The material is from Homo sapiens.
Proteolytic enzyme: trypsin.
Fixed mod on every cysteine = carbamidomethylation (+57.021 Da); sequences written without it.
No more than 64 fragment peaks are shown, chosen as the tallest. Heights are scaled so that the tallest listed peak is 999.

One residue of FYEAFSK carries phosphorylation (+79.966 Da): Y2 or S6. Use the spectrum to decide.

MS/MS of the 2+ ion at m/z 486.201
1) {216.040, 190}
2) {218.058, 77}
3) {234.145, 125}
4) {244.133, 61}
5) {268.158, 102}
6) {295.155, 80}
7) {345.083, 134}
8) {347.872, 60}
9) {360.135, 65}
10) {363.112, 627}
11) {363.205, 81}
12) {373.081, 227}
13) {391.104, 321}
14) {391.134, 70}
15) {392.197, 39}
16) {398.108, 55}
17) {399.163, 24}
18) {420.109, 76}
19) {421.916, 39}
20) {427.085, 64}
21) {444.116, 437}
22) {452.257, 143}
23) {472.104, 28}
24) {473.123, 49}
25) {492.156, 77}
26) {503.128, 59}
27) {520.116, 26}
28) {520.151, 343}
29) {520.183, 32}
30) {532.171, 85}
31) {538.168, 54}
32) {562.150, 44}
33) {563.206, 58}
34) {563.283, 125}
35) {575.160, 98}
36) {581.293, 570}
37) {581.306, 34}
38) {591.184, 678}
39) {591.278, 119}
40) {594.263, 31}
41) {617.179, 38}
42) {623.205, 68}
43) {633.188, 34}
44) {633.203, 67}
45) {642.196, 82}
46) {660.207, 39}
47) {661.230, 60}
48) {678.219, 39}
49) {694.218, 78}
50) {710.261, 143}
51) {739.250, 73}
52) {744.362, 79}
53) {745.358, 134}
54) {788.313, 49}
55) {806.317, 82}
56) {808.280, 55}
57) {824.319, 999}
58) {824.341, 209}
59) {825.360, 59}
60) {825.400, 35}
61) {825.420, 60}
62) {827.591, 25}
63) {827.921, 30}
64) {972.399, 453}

It is Y2, and not S6, that fits b3 at 520.151, y5 at 581.293 and b4 at 591.184. The modified residue is Y2: FY(+79.97)EAFSK.

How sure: 99%
Assignments: 216.04 is immonium Y(ph), 234.15 is y2, 345.08 is int Y(+79.97)E-CO, 363.11 is a2, 363.21 is y3-H2O, 373.08 is int Y(+79.97)E, 391.10 is b2, 444.12 is int Y(+79.97)EA, 452.26 is y4, 492.16 is a3, 520.15 is b3, 563.28 is y5-H2O, 581.29 is y5, 591.18 is b4, 806.32 is y6-H2O, 824.32 is y6